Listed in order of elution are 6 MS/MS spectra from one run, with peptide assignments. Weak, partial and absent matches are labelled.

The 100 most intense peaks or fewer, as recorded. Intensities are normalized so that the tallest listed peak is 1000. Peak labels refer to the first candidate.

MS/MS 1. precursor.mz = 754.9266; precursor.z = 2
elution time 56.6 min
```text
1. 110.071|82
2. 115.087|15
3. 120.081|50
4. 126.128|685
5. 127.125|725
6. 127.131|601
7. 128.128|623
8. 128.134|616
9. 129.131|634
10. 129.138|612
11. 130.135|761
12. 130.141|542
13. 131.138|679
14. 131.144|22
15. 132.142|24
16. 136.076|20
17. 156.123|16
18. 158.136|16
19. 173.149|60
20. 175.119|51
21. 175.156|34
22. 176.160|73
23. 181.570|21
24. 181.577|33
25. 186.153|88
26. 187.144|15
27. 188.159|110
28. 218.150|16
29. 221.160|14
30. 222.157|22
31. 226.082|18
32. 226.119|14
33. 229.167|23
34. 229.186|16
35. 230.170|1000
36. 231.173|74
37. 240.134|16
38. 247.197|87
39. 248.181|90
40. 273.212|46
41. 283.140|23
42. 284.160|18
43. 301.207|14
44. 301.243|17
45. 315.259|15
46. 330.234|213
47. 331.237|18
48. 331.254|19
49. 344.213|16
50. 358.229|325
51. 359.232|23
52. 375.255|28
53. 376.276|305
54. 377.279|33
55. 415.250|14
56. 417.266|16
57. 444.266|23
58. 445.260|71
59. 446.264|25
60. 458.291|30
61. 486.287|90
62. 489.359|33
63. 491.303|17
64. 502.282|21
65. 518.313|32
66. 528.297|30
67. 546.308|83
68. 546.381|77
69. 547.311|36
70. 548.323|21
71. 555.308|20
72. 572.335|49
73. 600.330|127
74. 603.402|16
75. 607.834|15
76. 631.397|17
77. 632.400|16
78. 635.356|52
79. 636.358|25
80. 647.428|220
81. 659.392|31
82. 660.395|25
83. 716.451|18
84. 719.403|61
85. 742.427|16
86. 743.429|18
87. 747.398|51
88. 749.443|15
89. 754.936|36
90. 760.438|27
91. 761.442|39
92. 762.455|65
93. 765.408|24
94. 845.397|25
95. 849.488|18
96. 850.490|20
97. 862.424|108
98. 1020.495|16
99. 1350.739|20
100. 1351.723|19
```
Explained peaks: y1 376.276, y2 489.359, y3 546.381, y4 647.428, y5 762.455, b1 358.229, b2 486.287, b3 600.330, b4 747.398, b5 862.424, b7 1020.495, b5-NH3 845.397, a1 330.234, a2 458.291, a3 572.335, a4 719.403, imm(F) 120.081, tag ion 230.170, reporter 126.128, reporter 127.125, reporter 127.131, reporter 128.128, reporter 128.134, reporter 129.131, reporter 129.138, reporter 130.135, reporter 130.141, reporter 131.138, reporter 131.144, reporter 13C 132.142, tag ion 13C 231.173, a1 13C 331.237, b1 13C 359.232, y1 13C 377.279
Potential peptides:
1. (tmt)-QQNFN(deam)TGIK(tmt) (prob. 99%)
PTMs: a TMT 6/10/11-plex tag on the N-terminus, deamidation on N5 and a TMT 6/10/11-plex tag on K9
Molecular formula: C61[13C]8H111N15[15N]2O20
Taxon: Mus musculus
Order not fixed by the main ion series: none

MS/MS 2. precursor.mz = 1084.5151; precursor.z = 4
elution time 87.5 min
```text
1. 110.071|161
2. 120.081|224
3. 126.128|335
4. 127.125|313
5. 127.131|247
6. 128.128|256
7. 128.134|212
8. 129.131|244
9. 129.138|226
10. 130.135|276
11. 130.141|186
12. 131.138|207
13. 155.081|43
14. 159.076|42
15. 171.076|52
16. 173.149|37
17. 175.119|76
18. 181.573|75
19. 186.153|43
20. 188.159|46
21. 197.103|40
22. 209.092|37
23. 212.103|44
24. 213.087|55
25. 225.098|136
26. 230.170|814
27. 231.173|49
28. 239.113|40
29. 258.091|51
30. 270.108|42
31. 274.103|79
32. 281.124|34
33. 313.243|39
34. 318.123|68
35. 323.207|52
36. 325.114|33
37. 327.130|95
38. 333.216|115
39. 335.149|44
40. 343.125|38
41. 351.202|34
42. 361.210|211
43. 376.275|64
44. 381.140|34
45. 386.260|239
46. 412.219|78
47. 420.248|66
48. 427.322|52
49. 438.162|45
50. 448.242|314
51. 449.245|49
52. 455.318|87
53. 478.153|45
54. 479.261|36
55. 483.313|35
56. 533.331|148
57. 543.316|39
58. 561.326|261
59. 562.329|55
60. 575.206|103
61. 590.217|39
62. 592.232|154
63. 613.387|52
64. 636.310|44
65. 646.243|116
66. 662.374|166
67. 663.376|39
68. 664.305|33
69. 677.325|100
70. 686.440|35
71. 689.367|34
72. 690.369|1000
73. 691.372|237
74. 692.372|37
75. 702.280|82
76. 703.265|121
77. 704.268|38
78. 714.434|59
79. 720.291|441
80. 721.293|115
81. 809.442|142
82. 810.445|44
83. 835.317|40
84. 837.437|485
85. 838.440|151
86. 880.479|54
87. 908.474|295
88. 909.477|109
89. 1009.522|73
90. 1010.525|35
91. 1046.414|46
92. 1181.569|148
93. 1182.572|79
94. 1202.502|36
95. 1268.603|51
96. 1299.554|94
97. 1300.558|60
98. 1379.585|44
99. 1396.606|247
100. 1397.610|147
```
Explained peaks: y1 175.119, y2 335.149, y4 592.232, y5 720.291, y6 835.317, b1 361.210, b2 448.242, b3 561.326, b4 690.369, b5 837.437, b6 908.474, b7 1009.522, b9 1181.569, b10 1268.603, y2-NH3 318.123, y3-NH3 478.153, y4-NH3 575.206, y5-NH3 703.265, y8-CH4SO 1046.414, y10-CH4SO 1202.502, y11-CH4SO 1299.554, y12-CH4SO 1396.606, b3-H2O 543.316, a1 333.216, a2 420.248, a3 533.331, a4 662.374, a5 809.442, a6 880.479, int PG 155.081, int TG 159.076, int SH-CO 197.103, int PN(deam) 213.087, int SH 225.098, int HT 239.113, int PC(cam) 258.091, int PN(deam)G 270.108, int TGD 274.103, int PN(deam)GG 327.130, int PPGV 351.202, int PK(tmt)-CO 427.322, int PK(tmt) 455.318, int PPGVQ 479.261, int GTPK(tmt) 613.387, imm(H) 110.071, imm(F) 120.081, tag ion 230.170, reporter 126.128, reporter 127.125, reporter 127.131, reporter 128.128, reporter 128.134, reporter 129.131, reporter 129.138, reporter 130.135, reporter 130.141, reporter 131.138, tag ion 13C 231.173, b2 13C 449.245, b3 13C 562.329, a4 13C 663.376, b4 13C 691.372, b4 13C2 692.372, y5-NH3 13C 704.268, y5 13C 721.293, a5 13C 810.445, b5 13C 838.440, b6 13C 909.477, b7 13C 1010.525, b9 13C 1182.572, y11-CH4SO 13C 1300.558, y12-CH4SO 13C 1397.610
Potential peptides:
1. (tmt)-MSLEFATGDSTQPN(deam)GGLSHTGTPK(tmt)PPGVQM(ox)DQPC(cam)C(cam)R as its M+1 isotope (prob. 70%)
2. (tmt)-MSLEFATGDSTQPNGGLSHTGTPK(tmt)PP(ox)GVQMDQPC(cam)C(cam)R as its M+2 isotope (prob. 5%)

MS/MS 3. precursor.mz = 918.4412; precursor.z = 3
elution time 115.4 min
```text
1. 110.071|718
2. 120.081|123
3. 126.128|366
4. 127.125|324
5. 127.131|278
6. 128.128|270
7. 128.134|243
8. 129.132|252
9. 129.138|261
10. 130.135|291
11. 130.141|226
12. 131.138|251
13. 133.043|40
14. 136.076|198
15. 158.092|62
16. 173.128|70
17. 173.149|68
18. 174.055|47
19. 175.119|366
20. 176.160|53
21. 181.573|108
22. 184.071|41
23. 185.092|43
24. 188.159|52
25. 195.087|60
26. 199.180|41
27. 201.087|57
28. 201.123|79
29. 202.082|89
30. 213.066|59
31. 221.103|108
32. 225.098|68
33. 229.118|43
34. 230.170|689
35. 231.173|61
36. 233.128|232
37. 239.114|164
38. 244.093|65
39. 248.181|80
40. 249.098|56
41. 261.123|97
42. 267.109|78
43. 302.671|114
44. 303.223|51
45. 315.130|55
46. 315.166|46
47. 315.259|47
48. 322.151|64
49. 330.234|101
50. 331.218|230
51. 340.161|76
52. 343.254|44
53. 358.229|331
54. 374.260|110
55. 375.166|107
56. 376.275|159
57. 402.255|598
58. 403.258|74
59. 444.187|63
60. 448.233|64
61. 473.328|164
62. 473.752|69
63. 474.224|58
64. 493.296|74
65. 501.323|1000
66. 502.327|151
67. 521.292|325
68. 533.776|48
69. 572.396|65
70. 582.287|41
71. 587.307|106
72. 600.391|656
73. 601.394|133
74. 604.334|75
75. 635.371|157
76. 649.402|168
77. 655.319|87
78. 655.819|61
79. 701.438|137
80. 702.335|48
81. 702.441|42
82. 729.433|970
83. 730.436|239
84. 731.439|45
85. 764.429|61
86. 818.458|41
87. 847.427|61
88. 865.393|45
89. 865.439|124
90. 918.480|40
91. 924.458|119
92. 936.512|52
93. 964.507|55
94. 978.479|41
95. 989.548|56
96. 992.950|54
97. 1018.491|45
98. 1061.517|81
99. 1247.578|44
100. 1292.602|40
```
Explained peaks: y1 175.119, y5 649.402, y6 764.429, y7 924.458, y8 1061.517, y10 1247.578, b1 358.229, b2 521.292, b5 865.439, b6 964.507, y1-NH3 158.092, b5-H2O 847.427, a1 330.234, a2 493.296, a6 936.512, imm(H) 110.071, imm(F) 120.081, imm(C(cam)) 133.043, imm(Y) 136.076, tag ion 230.170, reporter 126.128, reporter 127.125, reporter 127.131, reporter 128.128, reporter 128.134, reporter 129.132, reporter 129.138, reporter 130.135, reporter 130.141, reporter 131.138, tag ion 13C 231.173
Potential peptides:
1. (tmt)-QYPW(kyn)GVAEVENGEHC(cam)DFTILR (prob. 85%)
PTMs: a TMT 6/10/11-plex tag on the N-terminus, oxidation to kynurenine on W4 and carbamidomethylation on C15
Molecular formula: C119[13C]4H182N31[15N]O38S
Taxon: Mus musculus
Order not fixed by the main ion series: P3-G5, A7-N11, G12-E13, F17-L20

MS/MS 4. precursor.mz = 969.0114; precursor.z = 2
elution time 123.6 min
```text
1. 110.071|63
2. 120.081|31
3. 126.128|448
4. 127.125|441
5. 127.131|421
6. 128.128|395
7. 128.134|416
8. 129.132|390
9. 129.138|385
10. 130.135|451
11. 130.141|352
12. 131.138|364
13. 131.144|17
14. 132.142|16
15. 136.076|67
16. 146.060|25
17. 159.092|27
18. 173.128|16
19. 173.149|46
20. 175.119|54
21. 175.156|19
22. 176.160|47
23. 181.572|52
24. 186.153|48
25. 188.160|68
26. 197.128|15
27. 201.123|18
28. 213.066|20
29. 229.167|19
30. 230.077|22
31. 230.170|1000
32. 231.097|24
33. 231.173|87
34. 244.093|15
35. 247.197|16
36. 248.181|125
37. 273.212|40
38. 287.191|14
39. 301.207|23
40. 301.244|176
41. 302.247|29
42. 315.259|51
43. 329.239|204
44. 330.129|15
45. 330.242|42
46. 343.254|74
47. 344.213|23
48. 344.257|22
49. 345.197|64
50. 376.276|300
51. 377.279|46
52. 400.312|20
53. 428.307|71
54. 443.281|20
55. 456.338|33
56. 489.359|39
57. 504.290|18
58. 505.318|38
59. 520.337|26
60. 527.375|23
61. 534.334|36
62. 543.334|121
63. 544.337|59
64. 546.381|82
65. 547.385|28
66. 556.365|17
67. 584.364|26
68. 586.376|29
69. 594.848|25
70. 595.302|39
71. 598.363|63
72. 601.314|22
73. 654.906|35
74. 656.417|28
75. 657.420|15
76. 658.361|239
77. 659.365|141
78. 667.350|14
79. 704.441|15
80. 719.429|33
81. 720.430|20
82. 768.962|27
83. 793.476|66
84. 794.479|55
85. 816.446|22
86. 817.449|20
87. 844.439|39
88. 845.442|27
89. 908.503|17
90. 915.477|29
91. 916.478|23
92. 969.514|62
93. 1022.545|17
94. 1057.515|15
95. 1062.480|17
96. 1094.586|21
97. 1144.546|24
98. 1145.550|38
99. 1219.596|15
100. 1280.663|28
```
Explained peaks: y1 376.276, y2 489.359, y3 546.381, y5 793.476, y6 908.503, y7 1022.545, b1 329.239, b2 428.307, b3 543.334, b4 658.361, b5 844.439, b6 915.477, b8 1144.546, y4-NH3 719.429, a1 301.244, a2 400.312, a5 816.446, int VDD 330.129, imm(W) 159.092, tag ion 230.170, reporter 126.128, reporter 127.125, reporter 127.131, reporter 128.128, reporter 128.134, reporter 129.132, reporter 129.138, reporter 130.135, reporter 130.141, reporter 131.138, reporter 131.144, reporter 13C 132.142, tag ion 13C 231.173, a1 13C 302.247, b1 13C 330.242, y1 13C 377.279, b3 13C 544.337, y3 13C 547.385, b4 13C 659.365, y4-NH3 13C 720.430, y5 13C 794.479, a5 13C 817.449, b5 13C 845.442, b6 13C 916.478
Potential peptides:
1. (tmt)-VVDDWANDGW(kyn)GLK(tmt) (prob. 90%)
PTMs: a TMT 6/10/11-plex tag on the N-terminus, oxidation to kynurenine on W10 and a TMT 6/10/11-plex tag on K13
Molecular formula: C82[13C]8H135N19[15N]2O26
Taxon: Mus musculus
Order not fixed by the main ion series: G9-W10

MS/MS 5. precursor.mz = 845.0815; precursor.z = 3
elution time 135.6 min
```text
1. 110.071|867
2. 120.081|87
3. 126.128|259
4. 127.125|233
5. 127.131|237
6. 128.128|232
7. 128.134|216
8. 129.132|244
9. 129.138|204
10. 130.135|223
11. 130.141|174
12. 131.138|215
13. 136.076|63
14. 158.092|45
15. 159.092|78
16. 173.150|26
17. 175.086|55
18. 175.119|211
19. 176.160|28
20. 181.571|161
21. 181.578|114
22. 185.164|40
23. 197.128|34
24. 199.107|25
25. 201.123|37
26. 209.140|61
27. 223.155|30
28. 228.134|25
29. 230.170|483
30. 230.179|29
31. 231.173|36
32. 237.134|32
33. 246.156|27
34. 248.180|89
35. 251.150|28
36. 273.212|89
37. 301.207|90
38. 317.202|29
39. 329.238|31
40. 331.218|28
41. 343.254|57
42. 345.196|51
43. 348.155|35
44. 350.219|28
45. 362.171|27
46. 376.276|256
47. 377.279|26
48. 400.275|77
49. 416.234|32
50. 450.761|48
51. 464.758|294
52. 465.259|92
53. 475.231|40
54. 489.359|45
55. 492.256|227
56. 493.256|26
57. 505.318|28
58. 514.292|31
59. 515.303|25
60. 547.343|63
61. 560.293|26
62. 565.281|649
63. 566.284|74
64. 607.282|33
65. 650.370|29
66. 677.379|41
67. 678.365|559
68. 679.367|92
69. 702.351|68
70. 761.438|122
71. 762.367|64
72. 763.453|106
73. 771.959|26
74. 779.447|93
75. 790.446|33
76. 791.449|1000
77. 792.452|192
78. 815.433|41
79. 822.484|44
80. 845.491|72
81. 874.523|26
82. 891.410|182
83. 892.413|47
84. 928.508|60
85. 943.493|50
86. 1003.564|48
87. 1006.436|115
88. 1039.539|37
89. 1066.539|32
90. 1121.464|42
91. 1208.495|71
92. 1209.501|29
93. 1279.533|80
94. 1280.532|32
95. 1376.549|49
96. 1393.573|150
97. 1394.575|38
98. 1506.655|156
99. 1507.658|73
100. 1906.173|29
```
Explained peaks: y1 175.119, y2 246.156, y4 560.293, y5 762.367, y6 891.410, y7 1006.436, y8 1121.464, y9 1208.495, y10 1279.533, y11 1393.573, y12 1506.655, b3 565.281, b4 678.365, b5 791.449, b6 928.508, b6++ 464.758, b7++ 514.292, y1-NH3 158.092, y11-NH3 1376.549, a4 650.370, a5 763.453, int HV-CO 209.140, int LH-CO 223.155, int IN 228.134, int HV 237.134, int LH 251.150, int LHV 350.219, imm(H) 110.071, imm(Y) 136.076, imm(W) 159.092, tag ion 230.170, reporter 126.128, reporter 127.125, reporter 127.131, reporter 128.128, reporter 128.134, reporter 129.132, reporter 129.138, reporter 130.135, reporter 130.141, reporter 131.138, tag ion 13C 231.173, b6++ 13C 465.259, b3 13C 566.284, b4 13C 679.367, b5 13C 792.452, y6 13C 892.413, y9 13C 1209.501, y10 13C 1280.532, y11 13C 1394.575, y12 13C 1507.658
Potential peptides:
1. (tmt)-YGDILHVINASDDEW(ox)WQAR (prob. 85%)
PTMs: a TMT 6/10/11-plex tag on the N-terminus and oxidation on W15
Molecular formula: C111[13C]4H166N29[15N]O35
Order not fixed by the main ion series: Y1-D3, W16-Q17

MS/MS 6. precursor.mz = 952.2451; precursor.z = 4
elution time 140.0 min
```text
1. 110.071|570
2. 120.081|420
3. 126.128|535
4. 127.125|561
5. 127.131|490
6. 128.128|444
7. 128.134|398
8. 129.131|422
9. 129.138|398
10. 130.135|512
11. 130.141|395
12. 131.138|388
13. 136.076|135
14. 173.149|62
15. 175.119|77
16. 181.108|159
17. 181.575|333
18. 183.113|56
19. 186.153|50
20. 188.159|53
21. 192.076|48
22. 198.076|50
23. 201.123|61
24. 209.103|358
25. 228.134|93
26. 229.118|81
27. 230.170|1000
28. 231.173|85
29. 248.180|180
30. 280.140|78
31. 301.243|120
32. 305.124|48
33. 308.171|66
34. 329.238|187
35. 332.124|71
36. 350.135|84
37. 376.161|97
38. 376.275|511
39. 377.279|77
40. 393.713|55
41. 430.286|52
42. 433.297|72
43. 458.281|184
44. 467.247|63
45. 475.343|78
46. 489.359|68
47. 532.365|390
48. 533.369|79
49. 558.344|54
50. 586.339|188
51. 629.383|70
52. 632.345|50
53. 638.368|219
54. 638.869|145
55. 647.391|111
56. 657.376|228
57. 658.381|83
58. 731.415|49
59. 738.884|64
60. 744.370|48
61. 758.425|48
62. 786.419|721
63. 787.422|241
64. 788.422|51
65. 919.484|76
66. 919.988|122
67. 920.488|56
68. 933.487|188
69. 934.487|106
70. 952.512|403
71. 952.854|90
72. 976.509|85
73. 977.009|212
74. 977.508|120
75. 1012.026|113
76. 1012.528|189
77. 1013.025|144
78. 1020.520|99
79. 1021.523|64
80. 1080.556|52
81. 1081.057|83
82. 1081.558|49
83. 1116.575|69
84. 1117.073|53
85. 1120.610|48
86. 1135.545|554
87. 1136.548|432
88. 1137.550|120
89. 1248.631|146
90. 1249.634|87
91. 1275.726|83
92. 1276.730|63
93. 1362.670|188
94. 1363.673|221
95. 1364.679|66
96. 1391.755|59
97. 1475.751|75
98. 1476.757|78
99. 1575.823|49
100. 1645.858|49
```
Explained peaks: y1 376.275, y2 475.343, y3 532.365, y4 647.391, y9 1275.726, y9++ 638.368, y15++ 919.484, y16++ 976.509, y17++ 1012.026, y18++ 1080.556, y29+++ 1116.575, b1 329.238, b2 458.281, b3 586.339, b4 657.376, b5 786.419, b6 933.487, b7 1020.520, b8 1135.545, b9 1248.631, b10 1362.670, b11 1475.751, b13 1645.858, y4-H2O 629.383, a1 301.243, a2 430.286, a3 558.344, a5 758.425, int AH-CO 181.108, int DL-CO 201.123, int AH 209.103, int LN 228.134, int DL 229.118, int AHA 280.140, int VAH 308.171, int FSD-H2O 332.124, int FSD 350.135, int NGGF 376.161, imm(H) 110.071, imm(F) 120.081, tag ion 230.170, reporter 126.128, reporter 127.125, reporter 127.131, reporter 128.128, reporter 128.134, reporter 129.131, reporter 129.138, reporter 130.135, reporter 130.141, reporter 131.138, tag ion 13C 231.173, y1 13C 377.279, y3 13C 533.369, y9++ 13C 638.869, b4 13C 658.381, b5 13C 787.422, b5 13C2 788.422, y15++ 13C 919.988, y15++ 13C2 920.488, b6 13C 934.487, y16++ 13C 977.009, y16++ 13C2 977.508, y17++ 13C 1012.528, y17++ 13C2 1013.025, b7 13C 1021.523, y18++ 13C 1081.057, y18++ 13C2 1081.558, b8 13C 1136.548, b8 13C2 1137.550, b9 13C 1249.634, y9 13C 1276.730, b10 13C 1363.673, b10 13C2 1364.679, b11 13C 1476.757
Potential peptides:
1. (tmt)-VEQAEFSDLNLVAHANGGFSVDMEVLRN(deam)GVK(tmt) as its M+1 isotope (prob. 90%)
PTMs: a TMT 6/10/11-plex tag on the N-terminus, deamidation on N28 and a TMT 6/10/11-plex tag on K31
Molecular formula: C161[13C]8H268N42[15N]2O53S
Taxon: Mus musculus
Order not fixed by the main ion series: V12-A13, G17-D22, M23-R27

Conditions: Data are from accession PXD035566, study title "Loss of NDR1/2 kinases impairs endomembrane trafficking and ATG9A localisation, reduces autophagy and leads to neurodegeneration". Sampled organism(s): Mus musculus. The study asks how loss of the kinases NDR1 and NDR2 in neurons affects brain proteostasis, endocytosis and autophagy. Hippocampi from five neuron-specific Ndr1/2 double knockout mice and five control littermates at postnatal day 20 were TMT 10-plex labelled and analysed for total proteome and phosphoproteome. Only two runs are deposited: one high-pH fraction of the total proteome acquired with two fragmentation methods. Experimental condition: strain: C57BL/6J background; material: hippocampus; time: postnatal day 20; extract: total proteome (phospho-enrichment flow-through), high-pH reversed-phase fraction; tmt mix: 5 control and 5 Ndr1/2 double knockout hippocampi; fraction: high-pH fraction 4. Digestion enzyme: trypsin. Instrument: Orbitrap Eclipse; fragmentation: HCD.